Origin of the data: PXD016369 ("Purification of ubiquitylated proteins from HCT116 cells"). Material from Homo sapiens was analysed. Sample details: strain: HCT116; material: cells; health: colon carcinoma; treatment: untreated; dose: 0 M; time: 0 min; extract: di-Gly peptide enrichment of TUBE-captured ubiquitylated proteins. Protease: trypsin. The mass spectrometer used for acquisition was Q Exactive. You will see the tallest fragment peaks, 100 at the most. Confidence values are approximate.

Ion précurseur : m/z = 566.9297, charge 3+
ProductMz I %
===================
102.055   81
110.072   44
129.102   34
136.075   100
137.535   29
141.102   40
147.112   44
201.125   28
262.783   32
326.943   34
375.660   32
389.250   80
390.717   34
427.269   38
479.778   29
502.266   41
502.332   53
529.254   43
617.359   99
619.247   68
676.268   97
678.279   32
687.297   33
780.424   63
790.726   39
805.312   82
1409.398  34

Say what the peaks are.
m/z 147.112: y1 +K
m/z 389.250: y2 +K[GG]
m/z 502.332: y3 +I
m/z 617.359: y4 +D
m/z 780.424: y5 +Y
m/z 390.717: y5^2+
m/z 619.247: b5
m/z 676.268: b6 +G
m/z 805.312: b7 +E
m/z 129.102: y1-18
m/z 102.055: imm E
m/z 136.075: imm Y

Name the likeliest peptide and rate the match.
M[Oxidation]RAEDGENYDIK[GG]K [0.99]

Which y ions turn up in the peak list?
y1, y2, y3, y4 and y5.

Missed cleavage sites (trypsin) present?
1 skipped, after R2.